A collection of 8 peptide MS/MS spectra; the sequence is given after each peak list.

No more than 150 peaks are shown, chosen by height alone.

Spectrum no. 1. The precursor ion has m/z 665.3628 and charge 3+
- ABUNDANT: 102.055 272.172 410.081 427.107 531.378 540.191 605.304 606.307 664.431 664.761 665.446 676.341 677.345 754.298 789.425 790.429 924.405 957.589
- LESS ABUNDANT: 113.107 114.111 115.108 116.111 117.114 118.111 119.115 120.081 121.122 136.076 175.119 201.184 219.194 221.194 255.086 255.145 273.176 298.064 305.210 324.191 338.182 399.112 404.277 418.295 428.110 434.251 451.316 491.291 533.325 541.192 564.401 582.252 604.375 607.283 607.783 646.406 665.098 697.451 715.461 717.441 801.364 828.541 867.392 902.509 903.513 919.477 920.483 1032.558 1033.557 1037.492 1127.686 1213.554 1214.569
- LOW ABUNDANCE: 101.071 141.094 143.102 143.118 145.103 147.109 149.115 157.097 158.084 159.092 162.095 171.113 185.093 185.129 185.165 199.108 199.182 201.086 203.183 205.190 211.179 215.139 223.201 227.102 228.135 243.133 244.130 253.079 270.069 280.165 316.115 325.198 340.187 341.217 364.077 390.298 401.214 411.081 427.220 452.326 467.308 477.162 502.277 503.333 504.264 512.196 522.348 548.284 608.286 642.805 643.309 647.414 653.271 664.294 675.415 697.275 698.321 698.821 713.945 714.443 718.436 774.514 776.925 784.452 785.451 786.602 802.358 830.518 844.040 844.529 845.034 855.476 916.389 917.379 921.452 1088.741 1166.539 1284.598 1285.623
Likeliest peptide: (itraq8)-ILPSLELGLGDEDYR (confidence 0.99)
Precursor error: -0.5 ppm; Bond coverage: 12 of 14; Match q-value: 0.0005; Precursor neutral mass: 1993.067 Da; Residues the ladder does not order: P3-S4, E12-D13
Peak annotations: 175.119 y1 +R; 338.182 y2 +Y; 582.252 y4 +ED; 697.275 y5 +D; 754.298 y6 +G; 867.392 y7 +L; 924.405 y8 +G; 1037.492 y9 +L; 1166.539 y10 +E; 418.295 b1 +(itraq8)-I; 531.378 b2 +L; 715.461 b4 +PS; 828.541 b5 +L; 957.589 b6 +E; 1127.686 b8 +LG; 697.451 b4-18; 390.298 a1; 228.135 internal-GLG; 341.217 internal-LGLG; 427.220 internal-PSLE; 102.055 immonium E; 136.076 immonium Y; 305.210 intact tag; 113.107 reporter; 114.111 reporter; 115.108 reporter; 116.111 reporter; 117.114 reporter; 118.111 reporter; 119.115 reporter; 121.122 reporter

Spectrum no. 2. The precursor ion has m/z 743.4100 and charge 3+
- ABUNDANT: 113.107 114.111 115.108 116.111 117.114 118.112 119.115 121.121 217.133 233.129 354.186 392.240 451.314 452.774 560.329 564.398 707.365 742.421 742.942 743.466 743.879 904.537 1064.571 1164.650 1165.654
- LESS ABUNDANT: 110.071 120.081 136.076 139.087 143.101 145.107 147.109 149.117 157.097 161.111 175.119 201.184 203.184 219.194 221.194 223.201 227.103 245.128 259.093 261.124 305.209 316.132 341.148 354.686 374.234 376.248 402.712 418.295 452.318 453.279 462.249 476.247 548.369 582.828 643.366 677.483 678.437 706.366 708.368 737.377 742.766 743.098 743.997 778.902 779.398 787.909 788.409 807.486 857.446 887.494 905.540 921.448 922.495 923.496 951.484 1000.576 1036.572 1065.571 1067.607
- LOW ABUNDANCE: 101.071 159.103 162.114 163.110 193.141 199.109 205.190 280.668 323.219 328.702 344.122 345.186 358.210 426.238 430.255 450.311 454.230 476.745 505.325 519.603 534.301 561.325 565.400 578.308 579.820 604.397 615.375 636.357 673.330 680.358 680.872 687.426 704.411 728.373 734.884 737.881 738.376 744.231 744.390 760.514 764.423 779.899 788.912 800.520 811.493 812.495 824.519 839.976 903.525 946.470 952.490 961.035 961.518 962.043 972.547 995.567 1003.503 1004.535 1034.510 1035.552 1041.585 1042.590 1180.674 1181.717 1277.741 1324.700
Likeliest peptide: (itraq8)-SPAM(ox)PFLPYPENLK(itraq8) (confidence 0.99)
Precursor error: -4.1 ppm; Bond coverage: 11 of 13; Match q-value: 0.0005; Precursor neutral mass: 2227.208 Da; Residues the ladder does not order: P2-A3, P5-F6
Peak annotations: 451.314 y1 +K(itraq8); 564.398 y2 +L; 678.437 y3 +N; 807.486 y4 +E; 904.537 y5 +P; 452.774 y5^2; 1067.607 y6 +Y; 534.301 y6^2; 1164.650 y7 +P; 582.828 y7^2; 1277.741 y8 +L; 392.240 b1 +(itraq8)-S; 560.329 b3 +PA; 707.365 b4 +M(ox); 951.484 b6 +PF; 1064.571 b7 +L; 1324.700 b9 +PY; 887.494 y5-17; 643.366 b4-64; 1000.576 b7-64; 923.496 a6; 1036.572 a7; 217.133 internal-PF-28; 227.103 internal-PE; 233.129 internal-PY-28; 245.128 internal-PF; 261.124 internal-PY; 316.132 internal-PAM(ox); 358.210 internal-PFL; 454.230 internal-PENL; 673.330 internal-PAM(ox)PFL; 136.076 immonium Y; 305.209 intact tag; 113.107 reporter; 114.111 reporter; 115.108 reporter; 116.111 reporter; 117.114 reporter; 118.112 reporter; 119.115 reporter; 121.121 reporter; 452.318 y1 M+1; 453.279 y5^2 M+1; 565.400 y2 M+1; 708.368 b4 M+1; 905.540 y5 M+1; 952.490 b6 M+1; 1065.571 b7 M+1; 1165.654 y7 M+1

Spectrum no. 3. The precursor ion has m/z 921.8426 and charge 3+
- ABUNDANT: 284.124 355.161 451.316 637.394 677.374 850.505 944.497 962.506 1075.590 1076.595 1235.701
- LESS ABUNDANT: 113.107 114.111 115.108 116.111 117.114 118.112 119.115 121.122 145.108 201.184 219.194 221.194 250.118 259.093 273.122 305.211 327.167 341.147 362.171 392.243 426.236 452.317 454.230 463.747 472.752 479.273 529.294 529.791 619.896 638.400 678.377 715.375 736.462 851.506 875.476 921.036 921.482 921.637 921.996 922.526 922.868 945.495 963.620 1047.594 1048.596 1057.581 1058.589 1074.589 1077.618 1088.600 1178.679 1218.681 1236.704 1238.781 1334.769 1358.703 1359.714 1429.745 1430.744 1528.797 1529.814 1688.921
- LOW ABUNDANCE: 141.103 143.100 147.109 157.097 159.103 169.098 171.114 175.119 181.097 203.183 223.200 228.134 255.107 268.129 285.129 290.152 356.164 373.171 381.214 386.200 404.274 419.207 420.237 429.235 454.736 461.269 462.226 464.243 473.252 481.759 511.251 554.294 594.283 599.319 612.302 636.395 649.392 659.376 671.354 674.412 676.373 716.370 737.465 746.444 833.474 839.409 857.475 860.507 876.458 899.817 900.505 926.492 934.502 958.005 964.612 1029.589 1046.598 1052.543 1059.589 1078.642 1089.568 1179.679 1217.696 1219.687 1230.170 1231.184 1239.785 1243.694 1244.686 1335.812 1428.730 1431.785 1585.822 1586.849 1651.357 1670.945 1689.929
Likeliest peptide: (itraq8)-SSPTPTSIPADAVGTNLNVWK(itraq8) (confidence 0.99)
Precursor error: -0.2 ppm; Bond coverage: 14 of 20; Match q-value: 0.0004; Precursor neutral mass: 2762.506 Da; Residues the ladder does not order: P3-T4, P5-T6, P9-D11, T15-L17
Peak annotations: 451.316 y1 +K(itraq8); 637.394 y2 +W; 736.462 y3 +V; 850.505 y4 +N; 1178.679 y7 +TNL; 1235.701 y8 +G; 1334.769 y9 +V; 1688.921 y13; 392.243 b1 +(itraq8)-S; 479.273 b2 +S; 677.374 b4 +PT; 875.476 b6 +PT; 962.506 b7 +S; 1075.590 b8 +I; 1358.703 b11 +PAD; 1429.745 b12 +A; 1528.797 b13 +V; 1585.822 b14 +G; 833.474 y4-17; 1217.696 y8-18; 1218.681 y8-17; 461.269 b2-18; 944.497 b7-18; 1057.581 b8-18; 1047.594 a8; 141.103 internal-PA-28; 157.097 internal-VG; 169.098 internal-PA; 171.114 internal-AV; 228.134 internal-NL; 284.124 internal-PAD; 355.161 internal-PADA; 386.200 internal-GTNL; 454.230 internal-PADAV; 511.251 internal-PADAVG; 305.211 intact tag; 113.107 reporter; 114.111 reporter; 115.108 reporter; 116.111 reporter; 117.114 reporter; 118.112 reporter; 119.115 reporter; 121.122 reporter; 285.129 internal-PAD M+1; 356.164 internal-PADA M+1; 452.317 y1 M+1; 638.400 y2 M+1; 678.377 b4 M+1; 737.465 y3 M+1; 851.506 y4 M+1; 945.495 b7-18 M+1; 1048.596 a8 M+1; 1058.589 b8-18 M+1; 1059.589 b8-18 M+2; 1076.595 b8 M+1; 1179.679 y7 M+1; 1219.687 y8-17 M+1; 1236.704 y8 M+1; 1359.714 b11 M+1; 1430.744 b12 M+1; 1689.929 y13 M+1

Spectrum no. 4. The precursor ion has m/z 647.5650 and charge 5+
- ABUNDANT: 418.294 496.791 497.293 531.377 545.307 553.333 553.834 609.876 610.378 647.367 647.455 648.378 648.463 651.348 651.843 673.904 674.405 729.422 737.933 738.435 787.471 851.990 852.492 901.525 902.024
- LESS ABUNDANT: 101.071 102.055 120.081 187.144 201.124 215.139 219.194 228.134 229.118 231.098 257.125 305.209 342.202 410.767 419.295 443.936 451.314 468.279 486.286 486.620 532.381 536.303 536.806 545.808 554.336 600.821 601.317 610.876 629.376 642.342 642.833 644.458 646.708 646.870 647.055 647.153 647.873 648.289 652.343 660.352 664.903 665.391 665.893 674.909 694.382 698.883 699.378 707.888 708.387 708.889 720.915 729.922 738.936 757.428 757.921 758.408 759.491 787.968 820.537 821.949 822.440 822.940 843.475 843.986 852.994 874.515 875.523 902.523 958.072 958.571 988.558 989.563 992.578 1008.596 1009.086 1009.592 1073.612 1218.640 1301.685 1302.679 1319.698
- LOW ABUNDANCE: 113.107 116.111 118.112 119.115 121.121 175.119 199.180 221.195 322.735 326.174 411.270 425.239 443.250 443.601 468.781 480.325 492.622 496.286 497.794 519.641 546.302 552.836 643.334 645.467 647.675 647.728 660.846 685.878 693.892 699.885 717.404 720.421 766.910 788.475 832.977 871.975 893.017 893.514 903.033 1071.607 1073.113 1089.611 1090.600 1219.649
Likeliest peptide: (itraq8)-IILDDNTETIVEVQQLLGDNK(itraq8)VR (confidence 0.99)
Precursor error: -7.5 ppm; Bond coverage: 20 of 22; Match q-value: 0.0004; Precursor neutral mass: 3232.789 Da; Residues the ladder does not order: N20-V22
Peak annotations: 175.119 y1 +R; 820.537 y4 +NK(itraq8)V; 410.767 y4^2; 468.279 y5^2 +D; 992.578 y6 +G; 496.791 y6^2; 553.333 y7^2 +L; 609.876 y8^2 +L; 673.904 y9^2 +Q; 737.933 y10^2 +Q; 787.471 y11^2 +V; 851.990 y12^2 +E; 901.525 y13^2 +V; 958.072 y14^2 +I; 1008.596 y15^2 +T; 1073.113 y16^2 +E; 418.294 b1 +(itraq8)-I; 531.377 b2 +I; 644.458 b3 +L; 759.491 b4 +D; 874.515 b5 +D; 988.558 b6 +N; 1089.611 b7 +T; 1218.640 b8 +E; 1319.698 b9 +T; 664.903 y9-18^2; 665.391 y9-17^2; 729.422 y10-17^2; 843.475 y12-17^2; 893.017 y13-17^2; 1071.607 b7-18; 1301.685 b9-18; 187.144 internal-TI-28; 201.124 internal-LD-28; 215.139 internal-TI; 228.134 internal-VQ; 229.118 internal-LD; 231.098 internal-TE; 257.125 internal-QQ; 342.202 internal-ILD; 443.250 internal-ETIV; 101.071 immonium Q; 102.055 immonium E; 113.107 reporter; 116.111 reporter; 118.112 reporter; 119.115 reporter; 121.121 reporter; 411.270 y4^2 M+1; 419.295 b1 M+1; 468.781 y5^2 M+1; 497.293 y6^2 M+1; 497.794 y6^2 M+2; 532.381 b2 M+1; 553.834 y7^2 M+1; 554.336 y7^2 M+2; 610.378 y8^2 M+1; 610.876 y8^2 M+2; 645.467 b3 M+1; 665.893 y9-17^2 M+1; 674.405 y9^2 M+1; 674.909 y9^2 M+2; 729.922 y10-17^2 M+1; 738.435 y10^2 M+1; 738.936 y10^2 M+2; 787.968 y11^2 M+1; 788.475 y11^2 M+2; 852.492 y12^2 M+1; 852.994 y12^2 M+2; 875.523 b5 M+1; 893.514 y13-17^2 M+1; 902.024 y13^2 M+1; 902.523 y13^2 M+2; 958.571 y14^2 M+1; 989.563 b6 M+1; 1073.612 y16^2 M+1; 1219.649 b8 M+1; 1302.679 b9-18 M+1

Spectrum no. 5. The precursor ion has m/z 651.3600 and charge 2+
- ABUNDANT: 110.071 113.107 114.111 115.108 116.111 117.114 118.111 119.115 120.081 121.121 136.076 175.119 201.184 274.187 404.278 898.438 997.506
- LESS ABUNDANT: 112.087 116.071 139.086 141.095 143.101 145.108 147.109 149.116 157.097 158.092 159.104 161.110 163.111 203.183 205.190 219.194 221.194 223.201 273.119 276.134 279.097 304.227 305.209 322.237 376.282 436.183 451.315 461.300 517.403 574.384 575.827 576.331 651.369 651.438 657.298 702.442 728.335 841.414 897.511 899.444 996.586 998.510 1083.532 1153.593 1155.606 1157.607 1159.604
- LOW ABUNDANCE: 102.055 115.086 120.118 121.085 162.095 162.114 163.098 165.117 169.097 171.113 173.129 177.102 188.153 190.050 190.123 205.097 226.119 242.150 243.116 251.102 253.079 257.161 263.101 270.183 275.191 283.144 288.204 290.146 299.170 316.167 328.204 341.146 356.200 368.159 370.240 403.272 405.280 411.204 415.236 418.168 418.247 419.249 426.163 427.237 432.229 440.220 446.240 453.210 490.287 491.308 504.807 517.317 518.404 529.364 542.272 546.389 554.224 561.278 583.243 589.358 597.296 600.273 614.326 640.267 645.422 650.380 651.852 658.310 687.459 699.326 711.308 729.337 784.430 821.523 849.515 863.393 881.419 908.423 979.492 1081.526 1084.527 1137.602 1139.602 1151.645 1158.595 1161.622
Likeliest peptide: (itraq8)-VGIAGFYDR (confidence 0.99)
Precursor error: -2.1 ppm; Bond coverage: 8 of 8; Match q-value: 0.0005; Precursor neutral mass: 1300.705 Da; Residues the ladder does not order: none
Peak annotations: 175.119 y1 +R; 290.146 y2 +D; 453.210 y3 +Y; 600.273 y4 +F; 657.298 y5 +G; 728.335 y6 +A; 841.414 y7 +I; 898.438 y8 +G; 404.278 b1 +(itraq8)-V; 461.300 b2 +G; 574.384 b3 +I; 645.422 b4 +A; 702.442 b5 +G; 849.515 b6 +F; 158.092 y1-17; 273.119 y2-17; 436.183 y3-17; 583.243 y4-17; 640.267 y5-17; 711.308 y6-17; 881.419 y8-17; 376.282 a1; 546.389 a3; 242.150 internal-GIA; 276.134 internal-AGF; 299.170 internal-GIAG; 368.159 internal-GFY; 426.163 internal-FYD; 112.087 immonium R-17; 136.076 immonium Y; 305.209 intact tag; 113.107 reporter; 114.111 reporter; 115.108 reporter; 116.111 reporter; 117.114 reporter; 118.111 reporter; 119.115 reporter; 120.118 reporter; 121.121 reporter; 405.280 b1 M+1; 729.337 y6 M+1; 899.444 y8 M+1

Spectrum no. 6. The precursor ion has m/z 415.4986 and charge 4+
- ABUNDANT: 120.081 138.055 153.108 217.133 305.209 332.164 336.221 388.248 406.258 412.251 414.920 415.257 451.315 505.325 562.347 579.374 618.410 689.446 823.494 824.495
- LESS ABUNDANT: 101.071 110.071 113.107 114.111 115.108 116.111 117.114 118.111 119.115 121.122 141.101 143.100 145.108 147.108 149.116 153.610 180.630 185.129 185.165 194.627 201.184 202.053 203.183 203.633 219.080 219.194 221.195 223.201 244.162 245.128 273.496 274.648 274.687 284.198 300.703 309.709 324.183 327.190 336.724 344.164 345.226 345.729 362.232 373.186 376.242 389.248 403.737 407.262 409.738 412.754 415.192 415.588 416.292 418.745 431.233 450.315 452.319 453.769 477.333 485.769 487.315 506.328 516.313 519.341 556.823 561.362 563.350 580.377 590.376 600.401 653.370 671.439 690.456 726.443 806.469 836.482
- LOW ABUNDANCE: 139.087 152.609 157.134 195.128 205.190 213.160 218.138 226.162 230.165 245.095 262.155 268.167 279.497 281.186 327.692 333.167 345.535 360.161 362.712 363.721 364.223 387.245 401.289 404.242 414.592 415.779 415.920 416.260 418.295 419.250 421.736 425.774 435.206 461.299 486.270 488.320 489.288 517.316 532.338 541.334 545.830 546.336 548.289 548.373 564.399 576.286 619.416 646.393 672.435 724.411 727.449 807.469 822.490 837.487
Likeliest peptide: (itraq8)-TVLAM(ox)PFQK(itraq8) (confidence 0.99)
Precursor error: -2.0 ppm; Bond coverage: 8 of 8; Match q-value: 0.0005; Precursor neutral mass: 1657.965 Da; Residues the ladder does not order: none
Peak annotations: 451.315 y1 +K(itraq8); 226.162 y1^2; 579.374 y2 +Q; 726.443 y3 +F; 363.721 y3^2; 823.494 y4 +P; 412.251 y4^2; 485.769 y5^2 +M(ox); 406.258 b1 +(itraq8)-T; 505.325 b2 +V; 618.410 b3 +L; 689.446 b4 +A; 836.482 b5 +M(ox); 561.362 y2-18; 562.347 y2-17; 806.469 y4-17; 403.737 y4-17^2; 453.769 y5-64^2; 487.315 b2-18; 600.401 b3-18; 671.439 b4-18; 477.333 a2; 157.134 internal-LA-28; 185.129 internal-LA; 185.165 internal-VL-28; 213.160 internal-VL; 217.133 internal-PF-28; 219.080 internal-AM(ox); 245.095 internal-M(ox)P; 245.128 internal-PF; 284.198 internal-VLA; 332.164 internal-LAM(ox); 373.186 internal-PFQ; 431.233 internal-VLAM(ox); 101.071 immonium Q; 305.209 intact tag; 113.107 reporter; 114.111 reporter; 115.108 reporter; 116.111 reporter; 117.114 reporter; 118.111 reporter; 119.115 reporter; 121.122 reporter; 218.138 internal-PF-28 M+1; 333.167 internal-LAM(ox) M+1; 404.242 y4-17^2 M+1; 407.262 b1 M+1; 412.754 y4^2 M+1; 452.319 y1 M+1; 486.270 y5^2 M+1; 488.320 b2-18 M+1; 506.328 b2 M+1; 563.350 y2-17 M+1; 580.377 y2 M+1; 619.416 b3 M+1; 727.449 y3 M+1; 807.469 y4-17 M+1; 824.495 y4 M+1; 837.487 b5 M+1

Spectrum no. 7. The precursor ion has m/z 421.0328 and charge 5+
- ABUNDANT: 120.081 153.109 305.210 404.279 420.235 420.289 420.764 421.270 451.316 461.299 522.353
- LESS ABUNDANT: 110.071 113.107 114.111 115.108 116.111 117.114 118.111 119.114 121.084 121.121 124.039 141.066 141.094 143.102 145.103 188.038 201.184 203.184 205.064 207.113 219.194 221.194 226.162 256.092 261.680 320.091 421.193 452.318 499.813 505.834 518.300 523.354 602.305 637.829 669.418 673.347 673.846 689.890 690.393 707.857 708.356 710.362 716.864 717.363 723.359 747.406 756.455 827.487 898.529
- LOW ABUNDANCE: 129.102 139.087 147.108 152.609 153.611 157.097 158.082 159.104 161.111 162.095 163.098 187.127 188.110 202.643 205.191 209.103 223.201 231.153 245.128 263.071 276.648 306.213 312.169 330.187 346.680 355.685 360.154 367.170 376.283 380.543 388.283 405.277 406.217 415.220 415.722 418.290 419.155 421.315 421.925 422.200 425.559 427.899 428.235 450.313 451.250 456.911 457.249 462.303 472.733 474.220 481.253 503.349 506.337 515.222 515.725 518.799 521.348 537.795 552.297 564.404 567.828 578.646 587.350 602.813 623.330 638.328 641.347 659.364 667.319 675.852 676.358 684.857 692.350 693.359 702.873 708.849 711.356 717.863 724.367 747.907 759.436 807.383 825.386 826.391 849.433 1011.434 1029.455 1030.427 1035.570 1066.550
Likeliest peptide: (itraq8)-VGM(ox)DPFVHAASFAK(itraq8) (confidence 0.99)
Precursor error: -0.5 ppm; Bond coverage: 12 of 13; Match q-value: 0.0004; Precursor neutral mass: 2100.128 Da; Residues the ladder does not order: P5-F6
Peak annotations: 451.316 y1 +K(itraq8); 226.162 y1^2; 522.353 y2 +A; 261.680 y2^2; 669.418 y3 +F; 756.455 y4 +S; 827.487 y5 +A; 898.529 y6 +A; 1035.570 y7 +H; 518.300 y7^2; 567.828 y8^2 +V; 689.890 y10^2 +PF; 747.406 y11^2 +D; 849.433 y13^2 +GM(ox); 404.279 b1 +(itraq8)-V; 461.299 b2 +G; 723.359 b4 +M(ox)D; 1066.550 b7 +PFV; 602.305 b8^2 +H; 637.829 b9^2 +A; 673.347 b10^2 +A; 716.864 b11^2 +S; 659.364 b4-64; 707.857 b11-18^2; 376.283 a1; 205.064 internal-GM(ox); 209.103 internal-HA; 245.128 internal-PF; 263.071 internal-M(ox)D; 320.091 internal-GM(ox)D; 360.154 internal-DPF; 367.170 internal-HAAS; 481.253 internal-PFVH; 623.330 internal-PFVHAA; 110.071 immonium H; 305.210 intact tag; 113.107 reporter; 114.111 reporter; 115.108 reporter; 116.111 reporter; 117.114 reporter; 118.111 reporter; 119.114 reporter; 121.121 reporter; 306.213 intact tag M+1; 452.318 y1 M+1; 462.303 b2 M+1; 518.799 y7^2 M+1; 523.354 y2 M+1; 638.328 b9^2 M+1; 673.846 b10^2 M+1; 690.393 y10^2 M+1; 708.356 b11-18^2 M+1; 717.363 b11^2 M+1; 717.863 b11^2 M+2; 724.367 b4 M+1; 747.907 y11^2 M+1

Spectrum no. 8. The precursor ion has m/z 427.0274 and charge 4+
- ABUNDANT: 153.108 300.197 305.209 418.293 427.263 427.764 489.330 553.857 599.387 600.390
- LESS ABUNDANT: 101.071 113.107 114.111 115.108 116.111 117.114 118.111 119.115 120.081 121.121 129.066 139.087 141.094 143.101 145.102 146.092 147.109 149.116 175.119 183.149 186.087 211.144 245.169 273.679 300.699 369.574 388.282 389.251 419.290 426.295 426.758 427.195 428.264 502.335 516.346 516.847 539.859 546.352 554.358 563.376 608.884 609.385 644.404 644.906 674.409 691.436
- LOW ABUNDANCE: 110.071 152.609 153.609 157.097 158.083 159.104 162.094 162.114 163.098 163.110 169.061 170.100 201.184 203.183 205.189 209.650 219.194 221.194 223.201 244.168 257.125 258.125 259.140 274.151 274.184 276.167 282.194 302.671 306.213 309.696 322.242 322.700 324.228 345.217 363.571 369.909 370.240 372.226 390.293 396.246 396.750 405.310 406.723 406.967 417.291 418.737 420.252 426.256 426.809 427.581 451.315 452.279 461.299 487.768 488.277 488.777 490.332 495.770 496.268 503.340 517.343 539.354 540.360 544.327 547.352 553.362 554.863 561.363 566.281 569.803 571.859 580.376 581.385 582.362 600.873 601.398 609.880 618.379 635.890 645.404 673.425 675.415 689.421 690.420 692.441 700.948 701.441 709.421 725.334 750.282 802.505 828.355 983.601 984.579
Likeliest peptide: (itraq8)-IAGQK(itraq8)PLITR (confidence 0.99)
Precursor error: -3.9 ppm; Bond coverage: 9 of 9; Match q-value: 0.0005; Precursor neutral mass: 1704.080 Da; Residues the ladder does not order: none
Peak annotations: 175.119 y1 +R; 276.167 y2 +T; 389.251 y3 +I; 502.335 y4 +L; 599.387 y5 +P; 300.197 y5^2; 516.346 y6^2 +K(itraq8); 580.376 y7^2 +Q; 608.884 y8^2 +G; 644.404 y9^2 +A; 418.293 b1 +(itraq8)-I; 489.330 b2 +A; 546.352 b3 +G; 674.409 b4 +Q; 553.857 b5^2 +K(itraq8); 259.140 y2-17; 372.226 y3-17; 582.362 y5-17; 571.859 y7-17^2; 635.890 y9-17^2; 390.293 a1; 129.066 internal-AG; 183.149 internal-PL-28; 186.087 internal-GQ; 211.144 internal-PL; 257.125 internal-AGQ; 324.228 internal-PLI; 561.363 internal-QK(itraq8); 689.421 internal-AGQK(itraq8); 101.071 immonium Q; 305.209 intact tag; 113.107 reporter; 114.111 reporter; 115.108 reporter; 116.111 reporter; 117.114 reporter; 118.111 reporter; 119.115 reporter; 121.121 reporter; 300.699 y5^2 M+1; 306.213 intact tag M+1; 490.332 b2 M+1; 503.340 y4 M+1; 516.847 y6^2 M+1; 547.352 b3 M+1; 554.358 b5^2 M+1; 554.863 b5^2 M+2; 600.390 y5 M+1; 601.398 y5 M+2; 609.385 y8^2 M+1; 644.906 y9^2 M+1; 645.404 y9^2 M+2; 675.415 b4 M+1; 690.420 internal-AGQK(itraq8) M+1

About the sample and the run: Sampled organism(s): Phaeodactylum tricornutum. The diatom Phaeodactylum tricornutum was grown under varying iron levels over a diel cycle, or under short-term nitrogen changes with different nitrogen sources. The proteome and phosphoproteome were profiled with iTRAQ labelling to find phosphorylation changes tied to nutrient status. The digesting enzyme was trypsin. Acquisition instrument: LTQ Orbitrap Velos.